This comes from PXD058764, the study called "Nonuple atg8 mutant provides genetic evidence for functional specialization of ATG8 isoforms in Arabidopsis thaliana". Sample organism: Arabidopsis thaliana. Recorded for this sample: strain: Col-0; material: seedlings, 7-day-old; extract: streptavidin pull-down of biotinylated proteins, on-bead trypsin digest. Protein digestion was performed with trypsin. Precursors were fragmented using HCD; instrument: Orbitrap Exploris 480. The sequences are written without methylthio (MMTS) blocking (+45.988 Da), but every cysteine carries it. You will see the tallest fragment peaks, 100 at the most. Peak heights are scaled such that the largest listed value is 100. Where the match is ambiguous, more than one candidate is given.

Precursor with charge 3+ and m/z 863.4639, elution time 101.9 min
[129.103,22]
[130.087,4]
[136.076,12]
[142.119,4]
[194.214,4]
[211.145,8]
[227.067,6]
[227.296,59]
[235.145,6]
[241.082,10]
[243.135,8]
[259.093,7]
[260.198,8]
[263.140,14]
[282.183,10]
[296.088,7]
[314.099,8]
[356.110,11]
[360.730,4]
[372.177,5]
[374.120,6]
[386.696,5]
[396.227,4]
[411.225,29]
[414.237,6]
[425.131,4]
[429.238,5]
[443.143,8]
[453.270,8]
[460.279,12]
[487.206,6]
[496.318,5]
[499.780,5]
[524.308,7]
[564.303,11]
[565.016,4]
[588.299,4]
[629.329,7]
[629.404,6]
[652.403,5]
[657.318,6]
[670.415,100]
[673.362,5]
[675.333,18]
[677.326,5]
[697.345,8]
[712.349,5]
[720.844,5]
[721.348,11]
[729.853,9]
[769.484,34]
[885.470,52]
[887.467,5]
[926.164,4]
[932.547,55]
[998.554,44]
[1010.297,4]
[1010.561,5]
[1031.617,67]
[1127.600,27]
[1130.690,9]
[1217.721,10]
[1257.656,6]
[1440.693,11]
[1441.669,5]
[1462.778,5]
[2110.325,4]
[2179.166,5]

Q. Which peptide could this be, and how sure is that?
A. KLGN(+0.98)SSSPLLEEDSVVYVPIAEIK
Chance of being right: 0.95
Close rivals: nothing close

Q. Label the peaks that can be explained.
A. 129.103 is y1-H2O, 130.087 is y1-NH3, 136.076 is Y immonium, 211.145 is internal PL, 235.145 is internal VY-CO, 241.082 is internal EE-H2O, 243.135 is internal LE, 259.093 is internal EE, 260.198 is y2, 263.140 is internal VY, 282.183 is b3-NH3, 356.110 is internal EED-H2O, 372.177 is internal LEE, 374.120 is internal EED, 386.696 is b8^2, 396.227 is b4-H2O, 411.225 is internal PIAE, 414.237 is b4, 453.270 is internal PLLE, 460.279 is y4, 487.206 is internal LEED, 499.780 is b10^2, 524.308 is internal PIAEI, 564.303 is b11^2, 588.299 is b6, 652.403 is y6-H2O, 657.318 is b7-H2O, 670.415 is y6, 675.333 is b7, 677.326 is b13-H2O^2, 697.345 is internal PLLEED, 720.844 is b14-H2O^2, 729.853 is b14^2, 769.484 is y7, 885.470 is b9, 932.547 is y8, 998.554 is b10, 1031.617 is y9, 1127.600 is b11, 1130.690 is y10, 1217.721 is y11, 1440.693 is b14-H2O, 1441.669 is b14-NH3